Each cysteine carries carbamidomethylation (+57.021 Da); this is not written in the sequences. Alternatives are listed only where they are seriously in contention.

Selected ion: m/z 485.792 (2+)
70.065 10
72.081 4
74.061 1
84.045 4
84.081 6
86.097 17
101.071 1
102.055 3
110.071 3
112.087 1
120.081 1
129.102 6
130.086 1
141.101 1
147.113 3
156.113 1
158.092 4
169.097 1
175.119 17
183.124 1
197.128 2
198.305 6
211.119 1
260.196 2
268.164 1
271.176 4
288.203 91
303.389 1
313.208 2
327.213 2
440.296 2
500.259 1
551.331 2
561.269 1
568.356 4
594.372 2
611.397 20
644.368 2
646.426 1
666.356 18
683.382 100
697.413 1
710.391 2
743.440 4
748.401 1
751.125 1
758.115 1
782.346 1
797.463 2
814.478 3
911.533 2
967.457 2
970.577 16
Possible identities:
#1 RAVIQDIR - 99%
PTMs: none | Formula: C41H75N15O12 | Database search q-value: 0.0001 | Neutral mass: 969.569 Da
Peak annotations:
mz,ion
72.081,imm V
84.045,imm Q-NH3
86.097,imm L/I
101.071,imm Q
112.087,imm R-NH3
158.092,y_1-NH3
175.119,y_1
211.119,b_2-NH3
271.176,y_2-NH3
288.203,y_2
327.213,b_3
440.296,b_4
551.331,b_5-NH3
568.356,b_5
644.368,y_5
666.356,b_6-NH3
683.382,b_6
743.440,y_6
814.478,y_7
970.577,p

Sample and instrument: In terms of species, the sample is from Schistosoma mansoni. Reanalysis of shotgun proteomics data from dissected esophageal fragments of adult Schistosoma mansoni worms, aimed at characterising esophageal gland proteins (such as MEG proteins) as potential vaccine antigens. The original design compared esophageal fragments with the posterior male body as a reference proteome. Recorded for this sample: material: esophageal fragment of adult worm; time: adult, 45 days after mouse infection. The proteins had been digested by trypsin. Acquisition instrument: Q Exactive HF.